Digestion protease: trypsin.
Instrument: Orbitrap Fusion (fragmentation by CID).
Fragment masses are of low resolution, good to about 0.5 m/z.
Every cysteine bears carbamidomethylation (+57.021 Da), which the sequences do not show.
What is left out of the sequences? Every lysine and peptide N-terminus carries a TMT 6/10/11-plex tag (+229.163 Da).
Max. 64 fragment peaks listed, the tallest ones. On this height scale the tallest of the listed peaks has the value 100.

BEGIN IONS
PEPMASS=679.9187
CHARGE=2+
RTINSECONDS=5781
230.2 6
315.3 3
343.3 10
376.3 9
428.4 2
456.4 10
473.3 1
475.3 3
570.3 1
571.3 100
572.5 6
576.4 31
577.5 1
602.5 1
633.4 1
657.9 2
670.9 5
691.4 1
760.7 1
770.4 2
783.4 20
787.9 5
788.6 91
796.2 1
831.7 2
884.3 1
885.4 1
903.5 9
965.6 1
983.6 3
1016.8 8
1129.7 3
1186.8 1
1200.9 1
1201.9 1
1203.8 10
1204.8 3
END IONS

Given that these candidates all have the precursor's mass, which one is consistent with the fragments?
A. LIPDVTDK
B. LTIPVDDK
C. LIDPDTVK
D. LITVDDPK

LIDPDTVK, labeled C.

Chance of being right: 0.99
What each peak is: b3 (571.3), y5 (788.6), y3 (576.4), b5 (783.4), b1 (343.3), b2 (456.4), y6 (903.5), y1 (376.3), y7 (1016.8), b3 isotope (572.5), precursor-18^2 (670.9), b7 (983.6), a1 (315.3), y2 (475.3), y5-18 (770.4), a2 (428.4), y3 isotope (577.5), b7-18 (965.6)